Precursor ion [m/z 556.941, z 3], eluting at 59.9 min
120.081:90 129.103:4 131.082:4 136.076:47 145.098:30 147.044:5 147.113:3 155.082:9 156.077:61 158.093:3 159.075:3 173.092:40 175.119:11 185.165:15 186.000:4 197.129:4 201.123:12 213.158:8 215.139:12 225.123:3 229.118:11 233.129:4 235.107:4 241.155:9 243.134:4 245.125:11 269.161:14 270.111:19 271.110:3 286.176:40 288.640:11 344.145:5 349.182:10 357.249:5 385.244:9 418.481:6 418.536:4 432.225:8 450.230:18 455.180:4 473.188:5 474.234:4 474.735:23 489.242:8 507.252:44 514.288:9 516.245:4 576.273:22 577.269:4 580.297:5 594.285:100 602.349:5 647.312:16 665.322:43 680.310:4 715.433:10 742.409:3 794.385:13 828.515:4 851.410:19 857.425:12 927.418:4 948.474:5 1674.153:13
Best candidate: TALVELDDFASGTSSR
Probability: 99%
Mods: none
Calculated monoisotopic mass: 1667.8002 Da
Intensity explained: 69%
Bonds covered: 12 of 15
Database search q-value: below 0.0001
Species: Drosophila melanogaster
Observed mass: 1667.801 Da
Order taken from the database: T1-A2, L6-D7
Fragment ions:
120.08	F immonium
131.08	int. AS-CO
145.10	a2
155.08	b2-H2O
158.09	y1-NH3
159.08	int. AS
173.09	b2
175.12	y1
185.17	int. LV-CO
201.12	int. VE-CO
213.16	int. LV
215.14	int. EL-CO
225.12	int. EL-H2O
229.12	int. VE
243.13	int. EL
245.13	y2-NH3
286.18	b3
288.64	y6-H2O++
344.15	int. LDD
349.18	y3
357.25	a4
385.24	b4
432.23	y4-H2O
450.23	y4
473.19	int. ELDD
489.24	y5-H2O
507.25	y5
514.29	b5
576.27	y6-H2O
594.29	y6
647.31	y7-H2O
665.32	y7
794.39	y8-H2O
857.43	b8
927.42	y9

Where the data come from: Sample species: Drosophila melanogaster. Recorded for this sample: material: flight muscle. Digestion: trypsin. MS instrument: Q Exactive HF | fragmentation: HCD.